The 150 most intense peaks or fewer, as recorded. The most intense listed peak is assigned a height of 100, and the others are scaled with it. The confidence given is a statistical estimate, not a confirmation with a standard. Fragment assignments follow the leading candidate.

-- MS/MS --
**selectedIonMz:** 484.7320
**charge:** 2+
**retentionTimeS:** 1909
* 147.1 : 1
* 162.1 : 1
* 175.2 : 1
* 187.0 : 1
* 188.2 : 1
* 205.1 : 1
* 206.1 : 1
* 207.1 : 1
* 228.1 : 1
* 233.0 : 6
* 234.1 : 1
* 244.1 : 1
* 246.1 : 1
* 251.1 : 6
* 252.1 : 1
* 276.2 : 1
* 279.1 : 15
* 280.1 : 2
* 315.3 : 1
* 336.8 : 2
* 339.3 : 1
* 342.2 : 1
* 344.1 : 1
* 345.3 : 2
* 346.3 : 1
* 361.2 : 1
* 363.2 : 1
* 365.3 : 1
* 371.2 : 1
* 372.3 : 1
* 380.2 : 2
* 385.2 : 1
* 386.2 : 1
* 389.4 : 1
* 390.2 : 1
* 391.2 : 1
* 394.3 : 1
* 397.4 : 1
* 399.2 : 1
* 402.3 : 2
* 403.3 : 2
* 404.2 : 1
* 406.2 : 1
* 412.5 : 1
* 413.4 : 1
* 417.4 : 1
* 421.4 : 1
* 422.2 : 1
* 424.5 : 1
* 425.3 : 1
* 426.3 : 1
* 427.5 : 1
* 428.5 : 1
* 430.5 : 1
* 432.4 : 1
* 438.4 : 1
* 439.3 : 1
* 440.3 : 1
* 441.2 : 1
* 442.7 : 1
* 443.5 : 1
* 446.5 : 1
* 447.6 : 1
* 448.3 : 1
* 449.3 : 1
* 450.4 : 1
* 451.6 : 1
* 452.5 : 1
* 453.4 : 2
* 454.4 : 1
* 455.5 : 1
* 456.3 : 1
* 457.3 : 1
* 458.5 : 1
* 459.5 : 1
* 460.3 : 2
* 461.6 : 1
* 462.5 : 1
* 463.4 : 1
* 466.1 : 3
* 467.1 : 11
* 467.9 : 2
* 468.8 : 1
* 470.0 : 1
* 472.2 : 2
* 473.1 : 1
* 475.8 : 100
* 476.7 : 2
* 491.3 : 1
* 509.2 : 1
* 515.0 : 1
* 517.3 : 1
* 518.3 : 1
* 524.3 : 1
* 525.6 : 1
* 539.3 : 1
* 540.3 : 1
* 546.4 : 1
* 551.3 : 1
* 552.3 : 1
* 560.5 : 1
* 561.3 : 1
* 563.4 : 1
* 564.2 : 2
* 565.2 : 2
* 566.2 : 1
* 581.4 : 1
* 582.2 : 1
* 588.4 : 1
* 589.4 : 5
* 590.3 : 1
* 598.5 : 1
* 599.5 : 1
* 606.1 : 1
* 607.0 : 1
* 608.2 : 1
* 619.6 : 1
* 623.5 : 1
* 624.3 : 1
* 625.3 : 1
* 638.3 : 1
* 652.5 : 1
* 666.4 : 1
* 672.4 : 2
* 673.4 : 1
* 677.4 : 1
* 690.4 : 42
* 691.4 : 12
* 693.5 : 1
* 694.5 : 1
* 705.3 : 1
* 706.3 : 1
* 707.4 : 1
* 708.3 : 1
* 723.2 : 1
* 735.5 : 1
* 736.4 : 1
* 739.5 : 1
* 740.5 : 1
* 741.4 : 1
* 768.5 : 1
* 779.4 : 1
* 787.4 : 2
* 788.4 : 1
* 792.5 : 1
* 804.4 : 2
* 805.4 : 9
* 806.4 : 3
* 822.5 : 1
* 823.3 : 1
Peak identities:
y4	460.3
y5	589.4
y6	690.4
y7	805.4
b2	279.1
y6-18	672.4
y6-18^2+	336.8
y7-18	787.4
b7-18	804.4
a2	251.1
precursor-18^2+	475.8
y5 iso1	590.3
y6-18 iso1	673.4
y6 iso1	691.4
y7-18 iso1	788.4
y7 iso1	806.4
Best candidate: YDTEDVVK (confidence 0.99)
Mods: none

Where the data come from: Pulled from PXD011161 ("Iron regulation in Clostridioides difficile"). Taxon: Clostridioides difficile 050-P50-2011. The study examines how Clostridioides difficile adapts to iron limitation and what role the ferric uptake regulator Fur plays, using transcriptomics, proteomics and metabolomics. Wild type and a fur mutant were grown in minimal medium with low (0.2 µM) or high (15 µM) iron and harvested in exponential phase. The sample: material: cells (cytoplasmic proteome); genotype: wild type; treatment: high iron; dose: 15 µM iron; time: exponential growth phase; medium: Clostridium difficile minimal medium (CDMM). Digestion protease: trypsin. MS2 spectra: CID, acquired on LTQ Orbitrap Elite. MS2 resolution: low (0.5 m/z tolerance).